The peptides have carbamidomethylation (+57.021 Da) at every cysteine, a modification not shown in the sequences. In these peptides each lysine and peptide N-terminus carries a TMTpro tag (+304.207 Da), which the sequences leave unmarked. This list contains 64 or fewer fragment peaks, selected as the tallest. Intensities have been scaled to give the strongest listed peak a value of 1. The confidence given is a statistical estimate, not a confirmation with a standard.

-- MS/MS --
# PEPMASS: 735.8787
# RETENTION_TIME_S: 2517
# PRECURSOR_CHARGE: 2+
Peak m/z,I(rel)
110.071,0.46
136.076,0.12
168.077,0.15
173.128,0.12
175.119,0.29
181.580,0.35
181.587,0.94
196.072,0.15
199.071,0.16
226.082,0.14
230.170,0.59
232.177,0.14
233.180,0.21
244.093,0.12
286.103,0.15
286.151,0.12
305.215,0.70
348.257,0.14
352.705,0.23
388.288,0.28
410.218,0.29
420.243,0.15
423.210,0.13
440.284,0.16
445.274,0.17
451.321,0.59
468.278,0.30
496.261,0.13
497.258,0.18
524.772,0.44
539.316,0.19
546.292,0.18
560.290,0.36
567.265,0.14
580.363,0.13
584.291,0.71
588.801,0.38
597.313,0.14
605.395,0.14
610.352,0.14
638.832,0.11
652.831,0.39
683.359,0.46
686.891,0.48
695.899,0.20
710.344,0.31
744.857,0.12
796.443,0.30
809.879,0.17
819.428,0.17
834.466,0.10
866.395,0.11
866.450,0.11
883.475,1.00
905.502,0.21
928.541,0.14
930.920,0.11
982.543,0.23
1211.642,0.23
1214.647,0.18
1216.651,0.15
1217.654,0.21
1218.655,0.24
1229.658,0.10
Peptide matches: {"YAAS[+79.9663]NEK": "90%"}
Precursor mass error: +1.1 ppm; Bond coverage: 5 of 6; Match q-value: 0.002; Organism: Plasmodium falciparum; Precursor neutral mass: 1469.743 Da; Residues the ladder does not order: S4-N5
Ion assignments:
  136.076 imm(Y)
  305.215 whole tag
  440.284 a1
  451.321 y1
  468.278 b1
  539.316 b2
  580.363 y2
  610.352 b3
  686.891 precursor-H3PO4²⁺
  834.466 y5-H3PO4
  905.502 y6-H3PO4

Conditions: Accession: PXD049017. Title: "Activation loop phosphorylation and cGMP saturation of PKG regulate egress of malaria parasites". In terms of species, the sample is from Plasmodium falciparum 3D7. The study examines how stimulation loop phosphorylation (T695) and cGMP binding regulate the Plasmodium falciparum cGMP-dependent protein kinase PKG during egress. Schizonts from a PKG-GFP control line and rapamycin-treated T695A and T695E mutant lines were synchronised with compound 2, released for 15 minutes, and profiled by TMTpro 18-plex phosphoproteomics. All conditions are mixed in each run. The peptides result from digestion with trypsin. Instrument used: Orbitrap Eclipse. Fragmentation used: HCD.